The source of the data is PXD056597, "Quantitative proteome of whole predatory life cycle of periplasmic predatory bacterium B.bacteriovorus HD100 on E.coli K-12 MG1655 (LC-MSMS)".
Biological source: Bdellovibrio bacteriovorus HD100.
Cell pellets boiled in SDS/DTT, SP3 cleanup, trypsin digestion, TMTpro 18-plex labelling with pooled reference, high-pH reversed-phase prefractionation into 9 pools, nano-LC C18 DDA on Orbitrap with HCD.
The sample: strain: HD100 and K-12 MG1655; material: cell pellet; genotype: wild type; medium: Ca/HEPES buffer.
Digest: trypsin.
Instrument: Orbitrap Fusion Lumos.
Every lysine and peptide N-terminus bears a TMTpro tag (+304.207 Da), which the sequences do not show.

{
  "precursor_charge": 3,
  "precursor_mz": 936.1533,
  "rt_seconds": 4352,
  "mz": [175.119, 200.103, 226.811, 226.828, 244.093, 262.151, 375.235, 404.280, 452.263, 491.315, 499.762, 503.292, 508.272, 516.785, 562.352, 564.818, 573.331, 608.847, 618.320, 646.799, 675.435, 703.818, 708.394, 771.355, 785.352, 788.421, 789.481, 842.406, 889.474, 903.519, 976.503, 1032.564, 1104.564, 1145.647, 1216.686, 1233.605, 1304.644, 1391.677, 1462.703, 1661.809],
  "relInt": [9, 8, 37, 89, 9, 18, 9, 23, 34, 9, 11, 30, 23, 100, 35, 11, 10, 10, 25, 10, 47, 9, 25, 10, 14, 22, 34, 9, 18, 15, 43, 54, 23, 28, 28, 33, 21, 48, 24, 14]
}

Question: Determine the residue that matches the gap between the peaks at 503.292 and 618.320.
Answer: A gap of 115.028 fits aspartate (D), residue mass 115.027.

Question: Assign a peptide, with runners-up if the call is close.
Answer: VSALNNEIAQASAEQSTGIDQISR, very strong, 99%

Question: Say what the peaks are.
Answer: 175.119 (y1), 200.103 (int AQ), 244.093 (int NE), 262.151 (y2), 375.235 (y3), 404.280 (b1), 491.315 (b2), 503.292 (y4), 562.352 (b3), 618.320 (y5), 675.435 (b4), 788.421 (y7), 789.481 (b5), 889.474 (y8), 903.519 (b6), 976.503 (y9), 1032.564 (b7), 1104.564 (y10), 1145.647 (b8), 1216.686 (b9), 1233.605 (y11), 1304.644 (y12), 1391.677 (y13), 1462.703 (y14), 1661.809 (y16)

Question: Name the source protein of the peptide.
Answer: Methyl-accepting chemotaxis protein (trg, Q6MJZ4), residues 438 to 461.